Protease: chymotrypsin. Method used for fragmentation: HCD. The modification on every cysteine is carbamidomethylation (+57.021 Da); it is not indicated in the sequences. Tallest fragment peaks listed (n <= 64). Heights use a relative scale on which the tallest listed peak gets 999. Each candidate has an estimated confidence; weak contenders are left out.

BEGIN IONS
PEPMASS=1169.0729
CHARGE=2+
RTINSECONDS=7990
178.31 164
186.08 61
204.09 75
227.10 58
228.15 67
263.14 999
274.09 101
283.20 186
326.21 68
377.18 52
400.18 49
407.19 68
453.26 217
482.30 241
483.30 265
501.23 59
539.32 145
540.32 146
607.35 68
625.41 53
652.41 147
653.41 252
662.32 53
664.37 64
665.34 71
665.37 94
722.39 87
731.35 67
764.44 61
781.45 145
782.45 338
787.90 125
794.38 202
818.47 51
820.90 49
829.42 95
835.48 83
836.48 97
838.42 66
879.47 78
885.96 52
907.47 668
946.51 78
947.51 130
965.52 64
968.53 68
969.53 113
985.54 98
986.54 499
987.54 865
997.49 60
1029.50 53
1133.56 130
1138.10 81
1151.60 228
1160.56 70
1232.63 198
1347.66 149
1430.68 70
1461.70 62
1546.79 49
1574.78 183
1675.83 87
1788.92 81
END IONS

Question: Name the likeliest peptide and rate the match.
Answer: RAPQPDELPEVDNLTLDGNPF
Posterior probability: 99%

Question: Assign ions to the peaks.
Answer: 263.14 (y2), 907.47 (b8), 453.26 (b4), 794.38 (b7), 1232.63 (b11), 1574.78 (b14), 1347.66 (b12), 1133.56 (b10), 787.90 (b14++), 829.42 (b15-H2O++), 1675.83 (b15), 1788.92 (b16), 879.47 (a8), 665.34 (b6), 1430.68 (y13), 1160.56 (parent-NH3++), 228.15 (b2), 731.35 (b13++), 838.42 (b15++), 1461.70 (b13), 227.10 (internal-PE), 662.32 (y6), 1029.50 (b19-NH3++), 885.96 (b16-H2O++), 377.18 (y3), 1546.79 (a14), 400.18 (internal-LDGN)

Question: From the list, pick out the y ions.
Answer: y2, y3, y6 and y13.